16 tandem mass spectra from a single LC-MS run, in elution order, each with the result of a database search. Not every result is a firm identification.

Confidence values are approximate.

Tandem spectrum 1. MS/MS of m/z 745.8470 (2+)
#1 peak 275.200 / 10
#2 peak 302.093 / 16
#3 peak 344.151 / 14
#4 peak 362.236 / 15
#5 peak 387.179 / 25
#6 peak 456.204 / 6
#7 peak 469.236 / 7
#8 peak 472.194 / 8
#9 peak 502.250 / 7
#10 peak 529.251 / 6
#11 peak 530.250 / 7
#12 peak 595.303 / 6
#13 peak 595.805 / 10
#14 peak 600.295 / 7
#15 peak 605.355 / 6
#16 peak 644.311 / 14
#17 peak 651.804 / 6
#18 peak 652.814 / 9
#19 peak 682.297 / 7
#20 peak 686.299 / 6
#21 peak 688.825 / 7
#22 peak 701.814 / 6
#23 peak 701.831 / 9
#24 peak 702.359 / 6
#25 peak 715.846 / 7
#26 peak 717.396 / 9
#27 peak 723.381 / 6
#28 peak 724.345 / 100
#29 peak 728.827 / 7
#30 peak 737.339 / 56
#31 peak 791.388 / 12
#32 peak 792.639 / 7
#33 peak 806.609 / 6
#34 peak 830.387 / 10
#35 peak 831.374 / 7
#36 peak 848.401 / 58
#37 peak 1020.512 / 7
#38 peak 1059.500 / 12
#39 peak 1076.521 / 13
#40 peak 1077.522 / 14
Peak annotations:
- y(2), 275.200
- y(3), 362.236
- y(7), 791.388
- y(8), 848.401
- y(10), 1076.521
- y(11)²⁺, 595.303
- y(12)²⁺, 652.814
- b(3), 302.093
- b(5), 472.194
- y(8)-H2O, 830.387
- y(8)-NH3, 831.374
- y(10)-NH3, 1059.500
- y(10)-NH3²⁺, 530.250
- y(12)-NH3²⁺, 644.311
- y(13)-NH3²⁺, 701.831
- b(7)-H2O, 682.297
- precursor-NH3²⁺, 737.339
- y(10) isotope, 1077.522
Assignment: ADDLGK(carb)GGNEESKK
Posterior probability: 0.40
Runners-up: none found

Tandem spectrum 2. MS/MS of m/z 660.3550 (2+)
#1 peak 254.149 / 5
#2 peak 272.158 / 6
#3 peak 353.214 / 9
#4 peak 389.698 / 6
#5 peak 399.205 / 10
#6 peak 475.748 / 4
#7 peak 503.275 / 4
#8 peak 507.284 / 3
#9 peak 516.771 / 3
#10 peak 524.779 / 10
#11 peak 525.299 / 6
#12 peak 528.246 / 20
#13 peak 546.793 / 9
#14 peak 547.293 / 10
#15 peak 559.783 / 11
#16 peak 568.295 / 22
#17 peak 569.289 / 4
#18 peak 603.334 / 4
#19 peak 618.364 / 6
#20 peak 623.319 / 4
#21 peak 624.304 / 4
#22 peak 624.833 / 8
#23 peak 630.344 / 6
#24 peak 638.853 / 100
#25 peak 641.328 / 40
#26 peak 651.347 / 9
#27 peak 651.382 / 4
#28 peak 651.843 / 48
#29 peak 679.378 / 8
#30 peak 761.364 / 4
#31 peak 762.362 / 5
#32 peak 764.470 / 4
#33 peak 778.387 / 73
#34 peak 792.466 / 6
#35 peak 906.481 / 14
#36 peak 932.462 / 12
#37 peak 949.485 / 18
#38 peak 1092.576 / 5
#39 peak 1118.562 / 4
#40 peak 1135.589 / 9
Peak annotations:
- y(3), 399.205
- y(4), 528.246
- y(5), 641.328
- y(6), 778.387
- y(6)²⁺, 389.698
- y(7), 949.485
- y(8)²⁺, 524.779
- y(9), 1135.589
- y(9)²⁺, 568.295
- y(10)²⁺, 624.833
- b(3), 272.158
- b(6), 679.378
- b(7), 792.466
- y(5)-H2O, 623.319
- y(5)-NH3, 624.304
- y(6)-NH3, 761.364
- y(7)-NH3, 932.462
- y(9)-NH3, 1118.562
- y(9)-NH3²⁺, 559.783
- b(3)-H2O, 254.149
- b(4)-H2O, 353.214
- b(5)-NH3, 525.299
- a(6), 651.382
- a(7), 764.470
- precursor-H2O²⁺, 651.347
- precursor-NH3²⁺, 651.843
Assignment: ALSVK(carb)HLESHR
Posterior probability: 0.90
Runners-up: none found
Mods: carbamylation on K5
Elemental formula: C56H94N20O17
Calculated monoisotopic mass: 1318.7106 Da
Matched intensity: 67%

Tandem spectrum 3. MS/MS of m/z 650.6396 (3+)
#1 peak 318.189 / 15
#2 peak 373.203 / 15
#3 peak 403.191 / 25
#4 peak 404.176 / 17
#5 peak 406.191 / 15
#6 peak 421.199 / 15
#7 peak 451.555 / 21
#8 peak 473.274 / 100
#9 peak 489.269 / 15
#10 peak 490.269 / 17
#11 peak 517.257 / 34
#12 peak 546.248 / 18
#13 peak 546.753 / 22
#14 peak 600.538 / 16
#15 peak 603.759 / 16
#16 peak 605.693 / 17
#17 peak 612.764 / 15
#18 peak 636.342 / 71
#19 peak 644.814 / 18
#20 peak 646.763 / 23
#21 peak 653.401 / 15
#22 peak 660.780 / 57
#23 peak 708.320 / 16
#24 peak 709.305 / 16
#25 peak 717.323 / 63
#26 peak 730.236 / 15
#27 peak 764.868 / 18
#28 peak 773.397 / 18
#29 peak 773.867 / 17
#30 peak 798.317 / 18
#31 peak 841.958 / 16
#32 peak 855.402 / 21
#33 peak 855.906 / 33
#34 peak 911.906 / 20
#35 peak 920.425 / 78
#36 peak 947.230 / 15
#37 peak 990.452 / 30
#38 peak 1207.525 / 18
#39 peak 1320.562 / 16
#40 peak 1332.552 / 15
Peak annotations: none made
Assignment: no peptide assigned

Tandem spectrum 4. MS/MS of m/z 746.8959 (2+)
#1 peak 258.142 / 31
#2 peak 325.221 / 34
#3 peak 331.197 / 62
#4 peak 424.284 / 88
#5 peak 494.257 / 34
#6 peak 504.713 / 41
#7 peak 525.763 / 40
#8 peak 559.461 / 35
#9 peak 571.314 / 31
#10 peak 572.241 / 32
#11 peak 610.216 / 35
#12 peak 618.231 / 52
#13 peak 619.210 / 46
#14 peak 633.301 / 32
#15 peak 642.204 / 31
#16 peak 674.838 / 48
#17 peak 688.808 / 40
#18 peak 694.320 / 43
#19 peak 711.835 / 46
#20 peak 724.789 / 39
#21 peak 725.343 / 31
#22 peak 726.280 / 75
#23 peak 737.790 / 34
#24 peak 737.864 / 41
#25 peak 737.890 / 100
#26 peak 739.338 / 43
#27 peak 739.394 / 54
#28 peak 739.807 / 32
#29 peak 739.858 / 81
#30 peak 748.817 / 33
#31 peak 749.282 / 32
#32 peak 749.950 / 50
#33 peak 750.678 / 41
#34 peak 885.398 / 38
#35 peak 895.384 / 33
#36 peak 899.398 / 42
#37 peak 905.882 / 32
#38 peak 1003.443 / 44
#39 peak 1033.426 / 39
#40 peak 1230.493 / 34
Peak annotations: none made
Assignment: no confident match

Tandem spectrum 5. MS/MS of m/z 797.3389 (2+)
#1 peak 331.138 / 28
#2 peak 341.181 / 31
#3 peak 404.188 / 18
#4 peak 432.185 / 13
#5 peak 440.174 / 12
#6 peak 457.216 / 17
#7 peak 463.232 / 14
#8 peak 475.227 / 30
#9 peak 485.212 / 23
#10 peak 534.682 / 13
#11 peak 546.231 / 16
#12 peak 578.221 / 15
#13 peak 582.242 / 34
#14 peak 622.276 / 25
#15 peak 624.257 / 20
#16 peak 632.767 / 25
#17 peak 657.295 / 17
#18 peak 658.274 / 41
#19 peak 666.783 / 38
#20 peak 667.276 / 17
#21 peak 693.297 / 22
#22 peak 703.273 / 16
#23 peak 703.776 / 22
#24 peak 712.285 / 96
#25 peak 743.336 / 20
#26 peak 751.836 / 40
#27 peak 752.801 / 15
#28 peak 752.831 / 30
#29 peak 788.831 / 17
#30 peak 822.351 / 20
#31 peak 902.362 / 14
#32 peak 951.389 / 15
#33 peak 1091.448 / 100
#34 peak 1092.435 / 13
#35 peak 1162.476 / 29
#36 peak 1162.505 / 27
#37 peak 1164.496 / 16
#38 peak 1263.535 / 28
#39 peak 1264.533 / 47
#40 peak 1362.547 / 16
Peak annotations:
- y(5), 622.276
- y(6), 693.297
- y(7), 822.351
- y(8), 951.389
- y(10), 1091.448
- y(10)²⁺, 546.231
- y(11), 1162.505
- y(12), 1263.535
- y(13)²⁺, 712.285
- b(3), 331.138
- b(4), 432.185
- b(13), 1362.547
- y(13)-H2O²⁺, 703.273
- y(13)-NH3²⁺, 703.776
- b(5)-H2O, 485.212
- precursor-NH3²⁺, 788.831
Assignment: GIC(cam)TAGT(-h2o)EEAC(cam)MVGR
Posterior probability: 0.85
Runners-up: none found
Mods: carbamidomethylation on C3, dehydration on T7 and carbamidomethylation on C11
Elemental formula: C62H104N20O23S3
Calculated monoisotopic mass: 1592.6745 Da
Matched intensity: 46%

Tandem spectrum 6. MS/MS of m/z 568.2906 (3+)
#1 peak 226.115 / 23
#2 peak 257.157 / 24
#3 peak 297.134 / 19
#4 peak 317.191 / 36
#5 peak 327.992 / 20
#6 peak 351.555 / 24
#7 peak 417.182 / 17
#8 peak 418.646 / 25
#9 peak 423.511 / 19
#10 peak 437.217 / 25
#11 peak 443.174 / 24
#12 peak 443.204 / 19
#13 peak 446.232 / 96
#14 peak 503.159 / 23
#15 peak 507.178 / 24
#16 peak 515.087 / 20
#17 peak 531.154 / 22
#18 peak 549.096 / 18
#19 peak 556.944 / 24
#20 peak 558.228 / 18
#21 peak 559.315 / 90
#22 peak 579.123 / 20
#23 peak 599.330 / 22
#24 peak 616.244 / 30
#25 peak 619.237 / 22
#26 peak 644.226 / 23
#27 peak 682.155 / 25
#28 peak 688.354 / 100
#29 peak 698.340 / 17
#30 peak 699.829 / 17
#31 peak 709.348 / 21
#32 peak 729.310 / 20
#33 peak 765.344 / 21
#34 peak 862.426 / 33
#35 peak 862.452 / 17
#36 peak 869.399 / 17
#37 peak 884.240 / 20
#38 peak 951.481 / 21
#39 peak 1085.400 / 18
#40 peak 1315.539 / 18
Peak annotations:
- y(3), 317.191
- y(4), 446.232
- y(5), 559.315
- y(6), 688.354
- b(5), 599.330
Assignment: ILKDEMNK(carb)EIEAAR
Posterior probability: 0.40
Runners-up: none found

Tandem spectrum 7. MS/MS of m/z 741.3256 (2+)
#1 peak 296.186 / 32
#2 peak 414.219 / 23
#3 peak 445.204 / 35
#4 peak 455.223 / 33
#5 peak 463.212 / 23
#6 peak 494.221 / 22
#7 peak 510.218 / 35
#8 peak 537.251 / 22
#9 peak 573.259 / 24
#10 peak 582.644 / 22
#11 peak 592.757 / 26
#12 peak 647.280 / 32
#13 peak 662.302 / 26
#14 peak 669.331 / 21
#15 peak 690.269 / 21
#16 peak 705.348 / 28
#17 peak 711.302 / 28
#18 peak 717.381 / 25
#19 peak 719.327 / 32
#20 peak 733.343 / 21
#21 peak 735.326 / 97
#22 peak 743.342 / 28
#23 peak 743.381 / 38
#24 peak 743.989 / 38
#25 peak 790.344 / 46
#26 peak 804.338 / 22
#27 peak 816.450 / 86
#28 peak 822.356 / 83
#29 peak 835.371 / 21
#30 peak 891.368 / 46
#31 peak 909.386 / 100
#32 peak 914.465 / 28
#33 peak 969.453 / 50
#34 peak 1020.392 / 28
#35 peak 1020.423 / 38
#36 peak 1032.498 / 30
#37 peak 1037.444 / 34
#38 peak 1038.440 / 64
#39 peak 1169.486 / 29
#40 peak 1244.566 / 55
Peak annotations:
- y(6), 735.326
- y(7), 822.356
- y(8), 909.386
- y(9), 1037.444
- y(10)²⁺, 592.757
- b(4), 445.204
- b(5), 573.259
- b(8), 804.338
- b(10), 1020.423
- y(8)-H2O, 891.368
- y(9)-H2O²⁺, 510.218
Assignment: (pyro)-EVSFQSSGESEWK
Posterior probability: 0.70
Runners-up: none found

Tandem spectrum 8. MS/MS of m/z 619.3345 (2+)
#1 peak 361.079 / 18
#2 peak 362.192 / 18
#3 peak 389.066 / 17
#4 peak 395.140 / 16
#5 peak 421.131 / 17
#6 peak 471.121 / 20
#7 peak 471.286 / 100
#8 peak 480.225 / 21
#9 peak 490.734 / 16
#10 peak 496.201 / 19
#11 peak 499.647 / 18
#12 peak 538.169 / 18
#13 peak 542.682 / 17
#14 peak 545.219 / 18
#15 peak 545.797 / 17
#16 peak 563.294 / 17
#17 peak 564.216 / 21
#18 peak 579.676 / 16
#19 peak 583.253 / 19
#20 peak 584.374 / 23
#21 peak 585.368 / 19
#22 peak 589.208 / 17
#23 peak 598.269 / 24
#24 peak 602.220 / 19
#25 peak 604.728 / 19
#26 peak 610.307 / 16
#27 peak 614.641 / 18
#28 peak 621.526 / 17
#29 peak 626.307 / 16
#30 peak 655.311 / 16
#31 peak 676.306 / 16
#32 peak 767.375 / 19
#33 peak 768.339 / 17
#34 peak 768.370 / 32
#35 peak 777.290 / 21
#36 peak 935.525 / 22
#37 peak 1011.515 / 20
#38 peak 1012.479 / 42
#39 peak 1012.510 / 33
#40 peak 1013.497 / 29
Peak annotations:
- y(4), 471.286
- y(5), 584.374
- y(9), 1011.515
Assignment: ILEDNS(-h2o)IPQVK
Posterior probability: 0.15
Runners-up: ILED(-h2o)NSIPQVK (confidence 0.15); ILE(-h2o)DNSIPQVK (confidence 0.10)
The doubt is over which residue is modified.

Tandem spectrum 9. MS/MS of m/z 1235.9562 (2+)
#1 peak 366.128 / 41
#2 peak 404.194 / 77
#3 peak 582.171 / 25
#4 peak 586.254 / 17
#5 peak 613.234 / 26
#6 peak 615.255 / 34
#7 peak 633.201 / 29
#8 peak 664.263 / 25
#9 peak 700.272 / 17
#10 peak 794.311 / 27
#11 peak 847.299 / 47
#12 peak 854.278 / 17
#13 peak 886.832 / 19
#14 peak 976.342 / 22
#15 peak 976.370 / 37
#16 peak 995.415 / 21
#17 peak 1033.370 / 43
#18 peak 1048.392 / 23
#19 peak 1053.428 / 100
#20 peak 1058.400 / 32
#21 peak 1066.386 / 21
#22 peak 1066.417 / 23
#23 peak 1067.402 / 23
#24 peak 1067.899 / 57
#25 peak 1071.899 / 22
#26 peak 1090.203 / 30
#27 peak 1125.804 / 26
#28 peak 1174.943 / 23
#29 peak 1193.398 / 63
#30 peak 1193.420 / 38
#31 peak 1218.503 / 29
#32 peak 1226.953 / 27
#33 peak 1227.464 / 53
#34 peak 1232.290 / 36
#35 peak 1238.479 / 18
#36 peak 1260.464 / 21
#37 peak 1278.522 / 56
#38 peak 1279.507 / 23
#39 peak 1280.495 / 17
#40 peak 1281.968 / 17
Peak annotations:
- y(3), 404.194
- y(5), 664.263
- y(8), 995.415
- y(11), 1278.522
- y(18)²⁺, 1066.417
- b(5), 613.234
- b(6), 700.272
- b(7), 847.299
- b(8), 976.370
- b(9), 1033.370
- b(10), 1193.420
- precursor-H2O²⁺, 1226.953
- precursor-NH3²⁺, 1227.464
- internal PEGTTE, 615.255
Assignment: C(pyrocam)PVC(cam)LSM(ox)EGC(cam)PEGTTEEMC(cam)PK
Posterior probability: 0.35
Runners-up: none found

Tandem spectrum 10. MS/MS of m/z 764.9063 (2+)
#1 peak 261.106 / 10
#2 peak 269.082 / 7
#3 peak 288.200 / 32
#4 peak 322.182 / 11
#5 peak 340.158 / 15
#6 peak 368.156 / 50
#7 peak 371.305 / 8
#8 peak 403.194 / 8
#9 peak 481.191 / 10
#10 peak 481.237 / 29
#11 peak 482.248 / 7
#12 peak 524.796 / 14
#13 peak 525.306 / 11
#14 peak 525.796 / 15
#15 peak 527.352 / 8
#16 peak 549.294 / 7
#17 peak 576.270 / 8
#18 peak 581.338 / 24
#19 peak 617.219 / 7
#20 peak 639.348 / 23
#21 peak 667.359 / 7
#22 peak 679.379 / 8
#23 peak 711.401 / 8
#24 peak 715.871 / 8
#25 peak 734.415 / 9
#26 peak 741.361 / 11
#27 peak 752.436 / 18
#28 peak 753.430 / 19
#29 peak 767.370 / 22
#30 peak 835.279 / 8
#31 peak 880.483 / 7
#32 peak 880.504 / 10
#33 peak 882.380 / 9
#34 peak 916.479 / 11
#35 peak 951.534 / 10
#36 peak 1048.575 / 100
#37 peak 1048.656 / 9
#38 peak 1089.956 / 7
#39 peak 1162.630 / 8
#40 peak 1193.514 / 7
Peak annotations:
- y(2), 288.200
- y(5), 639.348
- y(6), 752.436
- y(7), 880.504
- y(8), 951.534
- y(9), 1048.575
- y(9)²⁺, 524.796
- y(10)²⁺, 581.338
- b(3), 269.082
- b(4), 368.156
- b(5), 481.237
- y(6)-H2O, 734.415
- a(4), 340.158
Assignment: N(-nh3)NGVLPAQLHVDLR
Posterior probability: 0.35
Runners-up: NN(-nh3)GVLPAQLHVDLR (confidence 0.35)
The doubt is over which residue is modified.

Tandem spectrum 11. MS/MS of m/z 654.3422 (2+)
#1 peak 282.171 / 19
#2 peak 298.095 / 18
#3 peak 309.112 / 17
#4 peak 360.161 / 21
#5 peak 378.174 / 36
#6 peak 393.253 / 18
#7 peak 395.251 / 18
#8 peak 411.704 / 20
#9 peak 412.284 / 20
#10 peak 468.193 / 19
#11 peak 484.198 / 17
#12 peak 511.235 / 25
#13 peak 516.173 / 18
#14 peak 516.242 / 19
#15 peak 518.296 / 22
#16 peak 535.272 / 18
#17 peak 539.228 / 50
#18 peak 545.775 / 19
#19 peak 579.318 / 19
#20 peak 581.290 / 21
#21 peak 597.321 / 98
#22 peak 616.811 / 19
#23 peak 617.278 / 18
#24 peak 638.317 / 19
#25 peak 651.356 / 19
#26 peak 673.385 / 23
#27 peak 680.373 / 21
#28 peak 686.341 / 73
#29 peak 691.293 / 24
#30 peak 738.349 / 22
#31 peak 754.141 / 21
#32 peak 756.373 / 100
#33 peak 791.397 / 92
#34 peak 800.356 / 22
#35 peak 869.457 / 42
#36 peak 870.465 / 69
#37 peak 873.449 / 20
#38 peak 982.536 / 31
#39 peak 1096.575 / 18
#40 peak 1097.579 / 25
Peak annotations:
- y(3), 378.174
- y(7), 756.373
- y(8), 869.457
- y(9), 982.536
- y(10), 1096.575
- y(11)²⁺, 597.321
- b(7), 680.373
- b(10)²⁺, 545.775
- b(11)²⁺, 581.290
- b(3)-NH3, 309.112
- b(5)-NH3, 535.272
- y(10) isotope, 1097.579
Assignment: NPNLLAGIHC(cam)AK
Posterior probability: 0.99
Runners-up: none found
Mods: carbamidomethylation on C10
Elemental formula: C56H94N18O16S
Calculated monoisotopic mass: 1306.6816 Da
Matched intensity: 37%

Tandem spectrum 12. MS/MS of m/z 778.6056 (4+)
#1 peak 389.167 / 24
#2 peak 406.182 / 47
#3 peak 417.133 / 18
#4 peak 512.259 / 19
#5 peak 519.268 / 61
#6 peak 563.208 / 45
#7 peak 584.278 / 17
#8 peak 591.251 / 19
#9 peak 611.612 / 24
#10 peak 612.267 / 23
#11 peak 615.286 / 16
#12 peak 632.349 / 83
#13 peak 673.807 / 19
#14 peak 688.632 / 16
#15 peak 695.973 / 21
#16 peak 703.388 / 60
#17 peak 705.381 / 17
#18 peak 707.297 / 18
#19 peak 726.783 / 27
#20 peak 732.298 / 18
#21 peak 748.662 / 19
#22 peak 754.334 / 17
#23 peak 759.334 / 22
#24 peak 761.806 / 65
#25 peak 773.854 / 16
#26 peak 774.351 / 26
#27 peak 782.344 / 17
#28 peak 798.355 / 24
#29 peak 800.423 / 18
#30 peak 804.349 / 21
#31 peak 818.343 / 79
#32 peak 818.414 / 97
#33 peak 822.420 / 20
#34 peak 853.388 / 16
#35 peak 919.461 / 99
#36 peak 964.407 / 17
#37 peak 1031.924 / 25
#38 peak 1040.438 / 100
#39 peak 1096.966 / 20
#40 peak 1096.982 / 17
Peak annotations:
- y(3), 406.182
- y(4), 519.268
- y(5), 632.349
- y(6), 703.388
- y(7), 818.414
- y(8), 919.461
- b(13)²⁺, 761.806
- b(14)²⁺, 818.343
- b(18)²⁺, 1040.438
- b(19)²⁺, 1096.982
- y(12)-NH3²⁺, 673.807
- y(15)-NH3²⁺, 822.420
- b(18)-NH3²⁺, 1031.924
- precursor-NH3⁴⁺, 774.351
Assignment: LQENN(deam)HC(cam)HVAC(cam)SALITDDLTDAIIC(cam)AR
Posterior probability: 0.35
Runners-up: LQEN(deam)NHC(cam)HVAC(cam)SALITDDLTDAIIC(cam)AR (confidence 0.30); LQ(deam)ENNHC(cam)HVAC(cam)SALITDDLTDAIIC(cam)AR (confidence 0.20)
The doubt is over which residue is modified.

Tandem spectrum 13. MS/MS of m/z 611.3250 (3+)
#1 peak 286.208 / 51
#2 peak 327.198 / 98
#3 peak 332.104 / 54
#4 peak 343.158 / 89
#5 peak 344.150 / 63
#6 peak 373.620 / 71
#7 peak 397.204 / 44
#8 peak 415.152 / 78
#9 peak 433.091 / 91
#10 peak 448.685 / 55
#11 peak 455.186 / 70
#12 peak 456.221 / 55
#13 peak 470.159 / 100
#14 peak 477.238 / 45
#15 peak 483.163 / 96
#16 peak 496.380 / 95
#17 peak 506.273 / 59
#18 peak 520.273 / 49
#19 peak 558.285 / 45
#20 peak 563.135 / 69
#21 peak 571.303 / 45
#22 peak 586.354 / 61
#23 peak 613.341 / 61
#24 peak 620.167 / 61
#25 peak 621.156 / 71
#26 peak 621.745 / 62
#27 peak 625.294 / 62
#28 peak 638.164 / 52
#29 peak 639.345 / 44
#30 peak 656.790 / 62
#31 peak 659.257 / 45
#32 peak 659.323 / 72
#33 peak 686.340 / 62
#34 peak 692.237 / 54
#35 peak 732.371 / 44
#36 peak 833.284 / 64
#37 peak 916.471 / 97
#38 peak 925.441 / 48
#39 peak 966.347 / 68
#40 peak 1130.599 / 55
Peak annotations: none made
Assignment: not identified

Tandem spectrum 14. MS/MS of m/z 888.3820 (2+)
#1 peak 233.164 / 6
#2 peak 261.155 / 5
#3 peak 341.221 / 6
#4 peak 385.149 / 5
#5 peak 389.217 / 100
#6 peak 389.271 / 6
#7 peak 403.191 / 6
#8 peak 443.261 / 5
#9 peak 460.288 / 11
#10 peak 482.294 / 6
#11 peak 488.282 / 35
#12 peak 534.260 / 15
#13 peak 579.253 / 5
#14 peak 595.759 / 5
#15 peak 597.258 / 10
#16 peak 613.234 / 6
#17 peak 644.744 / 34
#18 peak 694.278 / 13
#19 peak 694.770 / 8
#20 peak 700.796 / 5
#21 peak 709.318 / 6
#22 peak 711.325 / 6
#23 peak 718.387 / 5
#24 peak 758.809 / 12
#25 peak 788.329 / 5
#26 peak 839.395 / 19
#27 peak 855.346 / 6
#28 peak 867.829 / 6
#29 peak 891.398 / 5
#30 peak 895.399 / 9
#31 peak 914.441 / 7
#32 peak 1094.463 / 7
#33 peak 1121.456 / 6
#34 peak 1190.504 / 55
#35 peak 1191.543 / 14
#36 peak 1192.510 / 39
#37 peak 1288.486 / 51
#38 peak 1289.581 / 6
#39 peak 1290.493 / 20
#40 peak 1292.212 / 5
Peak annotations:
- y(4), 534.260
- y(7), 895.399
- y(10), 1288.486
- y(10)²⁺, 644.744
- y(11)²⁺, 694.278
- b(2), 261.155
- b(3), 389.217
- b(4), 488.282
- y(10)-H3PO4, 1190.504
- y(10)-H3PO4²⁺, 595.759
- y(11)-H3PO4, 1289.581
- y(12)-H3PO4²⁺, 709.318
- b(8)-H3PO4, 914.441
- a(2), 233.164
- a(4), 460.288
- precursor-H3PO4²⁺, 839.395
Assignment: IFQVPS(ph)EMTEDIMR
Posterior probability: 0.85
Runners-up: none found
Mods: phosphorylation on S6
Elemental formula: C73H119N18O27PS2
Calculated monoisotopic mass: 1774.7671 Da
Matched intensity: 65%

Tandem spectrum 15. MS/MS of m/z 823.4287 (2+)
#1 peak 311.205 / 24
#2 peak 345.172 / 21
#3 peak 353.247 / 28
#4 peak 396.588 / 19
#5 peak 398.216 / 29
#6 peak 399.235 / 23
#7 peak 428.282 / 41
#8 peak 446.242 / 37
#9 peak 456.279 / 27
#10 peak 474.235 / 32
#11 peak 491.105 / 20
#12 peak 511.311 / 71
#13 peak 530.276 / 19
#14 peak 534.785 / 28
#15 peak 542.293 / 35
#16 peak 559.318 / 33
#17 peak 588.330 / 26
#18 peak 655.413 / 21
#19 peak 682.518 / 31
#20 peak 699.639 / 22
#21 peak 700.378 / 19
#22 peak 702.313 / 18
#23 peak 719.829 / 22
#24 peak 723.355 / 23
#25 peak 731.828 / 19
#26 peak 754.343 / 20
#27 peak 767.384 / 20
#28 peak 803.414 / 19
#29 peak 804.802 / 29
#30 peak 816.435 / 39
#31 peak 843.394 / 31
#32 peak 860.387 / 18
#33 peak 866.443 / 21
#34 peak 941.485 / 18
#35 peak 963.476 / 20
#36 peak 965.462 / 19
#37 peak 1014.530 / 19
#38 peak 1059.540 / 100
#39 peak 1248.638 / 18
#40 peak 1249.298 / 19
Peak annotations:
- y(9), 1059.540
- y(9)²⁺, 530.276
- b(5), 456.279
Assignment: LALTGMPFLTGFYSK
Posterior probability: 0.30
Runners-up: none found

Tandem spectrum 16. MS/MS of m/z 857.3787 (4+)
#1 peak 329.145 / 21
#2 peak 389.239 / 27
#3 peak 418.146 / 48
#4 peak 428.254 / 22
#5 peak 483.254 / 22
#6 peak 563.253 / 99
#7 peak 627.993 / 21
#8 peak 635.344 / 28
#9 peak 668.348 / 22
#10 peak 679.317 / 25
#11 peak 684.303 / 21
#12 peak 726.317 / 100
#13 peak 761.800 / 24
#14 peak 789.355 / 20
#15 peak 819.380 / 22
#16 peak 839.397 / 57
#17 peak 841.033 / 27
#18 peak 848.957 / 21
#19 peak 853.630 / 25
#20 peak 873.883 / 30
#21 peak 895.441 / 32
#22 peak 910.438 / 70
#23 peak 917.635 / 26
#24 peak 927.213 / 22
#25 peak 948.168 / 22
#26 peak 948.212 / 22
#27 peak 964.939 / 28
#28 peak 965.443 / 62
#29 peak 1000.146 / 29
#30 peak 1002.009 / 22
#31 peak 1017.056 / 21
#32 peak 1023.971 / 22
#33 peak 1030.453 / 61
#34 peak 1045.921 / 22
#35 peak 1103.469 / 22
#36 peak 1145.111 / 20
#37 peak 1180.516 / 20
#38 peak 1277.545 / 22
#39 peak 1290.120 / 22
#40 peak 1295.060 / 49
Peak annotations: none made
Assignment: unknown

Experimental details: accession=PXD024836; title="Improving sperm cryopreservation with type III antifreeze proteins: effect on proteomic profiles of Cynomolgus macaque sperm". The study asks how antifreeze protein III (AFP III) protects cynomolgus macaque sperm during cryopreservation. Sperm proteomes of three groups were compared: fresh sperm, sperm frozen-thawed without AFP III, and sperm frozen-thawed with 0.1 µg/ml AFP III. Protease for the digest: trypsin. Spectra were acquired on timsTOF Pro.